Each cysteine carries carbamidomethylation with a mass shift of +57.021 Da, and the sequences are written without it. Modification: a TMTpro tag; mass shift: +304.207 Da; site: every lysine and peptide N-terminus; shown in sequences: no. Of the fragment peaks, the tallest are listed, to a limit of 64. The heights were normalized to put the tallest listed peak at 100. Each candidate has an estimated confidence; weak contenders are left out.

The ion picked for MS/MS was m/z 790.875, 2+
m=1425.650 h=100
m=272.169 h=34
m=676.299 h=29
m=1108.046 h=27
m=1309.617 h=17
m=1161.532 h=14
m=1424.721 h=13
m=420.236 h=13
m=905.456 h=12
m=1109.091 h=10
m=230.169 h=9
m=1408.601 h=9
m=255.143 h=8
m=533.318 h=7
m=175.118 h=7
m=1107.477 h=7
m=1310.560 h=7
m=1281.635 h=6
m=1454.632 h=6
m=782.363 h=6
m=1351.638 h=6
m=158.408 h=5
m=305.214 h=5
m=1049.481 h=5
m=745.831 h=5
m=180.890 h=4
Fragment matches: y1+ 175.118, y2-NH3+ 255.143, y2+ 272.169, intact tag 305.214, b1+ 420.236, b2+ 533.318, y6+ 676.299, prec-NH3++ 782.363, b5+ 905.456, b7+ 1049.481, y10+ 1161.532
Shortlist:
#1 DIQEDSGMEPR - 99%
Molecular formula: C58[13C]7H106N16[15N]2O25S | Monoisotopic mass: 1579.7473 Da | Explained intensity: 38% | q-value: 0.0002 | Protein match: CAAX prenyl protease 1 homolog (ZMPSTE24, O75844) | Order not shown by the fragments: Q3-D5, S6-G7, M8-E9

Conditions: The study's record names Homo sapiens and Bos taurus. Conditions of this sample: strain: Expi293; material: cell line tryptic peptides; treatment: Tris quench. Cleaved with trypsin. Instrument: Orbitrap Ascend; fragmentation: HCD.